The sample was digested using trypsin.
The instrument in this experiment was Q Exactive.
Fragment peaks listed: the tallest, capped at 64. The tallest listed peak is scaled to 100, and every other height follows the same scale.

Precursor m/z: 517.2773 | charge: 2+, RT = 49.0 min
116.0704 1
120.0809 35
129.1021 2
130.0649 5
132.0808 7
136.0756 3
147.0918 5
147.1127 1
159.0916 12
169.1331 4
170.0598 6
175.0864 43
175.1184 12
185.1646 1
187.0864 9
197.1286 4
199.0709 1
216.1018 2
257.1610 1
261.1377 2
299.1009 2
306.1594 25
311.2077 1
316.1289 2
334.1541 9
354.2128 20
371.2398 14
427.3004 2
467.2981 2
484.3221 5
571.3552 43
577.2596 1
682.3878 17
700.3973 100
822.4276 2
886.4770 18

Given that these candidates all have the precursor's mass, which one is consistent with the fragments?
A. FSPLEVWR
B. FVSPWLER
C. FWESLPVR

Result: C, FWESLPVR.

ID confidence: confident
Peak identities:
700.3973,y6
571.3552,y5
120.0809,immonium F
306.1594,a2
354.2128,y3-NH3
886.4770,y7
682.3878,y6-H2O
371.2398,y3
159.0916,immonium W
175.1184,y1
334.1541,b2
484.3221,y4
197.1286,PV internal
169.1331,PV-CO internal
316.1289,WE internal
467.2981,y4-NH3
257.1610,y2-NH3